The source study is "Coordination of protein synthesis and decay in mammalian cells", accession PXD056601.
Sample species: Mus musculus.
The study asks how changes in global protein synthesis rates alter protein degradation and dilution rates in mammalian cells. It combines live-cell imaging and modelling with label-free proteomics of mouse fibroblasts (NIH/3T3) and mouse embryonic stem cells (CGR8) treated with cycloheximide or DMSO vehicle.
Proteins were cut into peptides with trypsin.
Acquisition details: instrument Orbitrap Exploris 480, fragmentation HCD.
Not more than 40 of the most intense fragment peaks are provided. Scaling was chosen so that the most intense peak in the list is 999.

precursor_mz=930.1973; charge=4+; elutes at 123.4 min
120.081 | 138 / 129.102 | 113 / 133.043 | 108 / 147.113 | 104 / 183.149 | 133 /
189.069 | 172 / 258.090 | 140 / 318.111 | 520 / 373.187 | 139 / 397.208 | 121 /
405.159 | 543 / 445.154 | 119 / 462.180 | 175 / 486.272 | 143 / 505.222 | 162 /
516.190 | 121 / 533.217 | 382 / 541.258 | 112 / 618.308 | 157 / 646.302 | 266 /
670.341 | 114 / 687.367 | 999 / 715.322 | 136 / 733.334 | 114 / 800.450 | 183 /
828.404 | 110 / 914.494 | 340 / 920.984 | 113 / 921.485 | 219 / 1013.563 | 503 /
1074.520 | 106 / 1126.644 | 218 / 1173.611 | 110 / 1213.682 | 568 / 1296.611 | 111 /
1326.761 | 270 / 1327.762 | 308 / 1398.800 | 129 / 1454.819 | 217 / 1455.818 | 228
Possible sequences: {"MGEVPLADSILC[Carbamidomethyl]DGLTDAFHNYHMGITAENVAKK": "tentative"}
Neutral mass: 3716.760 Da
Fragment ions: 147.11 (y1), 1296.61 (y23(2+)), 189.07 (b2), 318.11 (b3), 129.10 (y1-18), 1013.56 (y10-17), 120.08 (immonium F), 133.04 (immonium C(cam))
Apparently also in the isolation window: C[Carbamidomethyl]PFGALSIVNLPSNLEK/2 at m/z 929.99, with 258.09 (b2), 405.16 (b3), 462.18 (b4), 533.22 (b5), 646.30 (b6), 687.37 (y6), 733.33 (b7), 800.45 (y7), 914.49 (y8), 1126.64 (y10), 1213.68 (y11), 1326.76 (y12), 1454.82 (y14)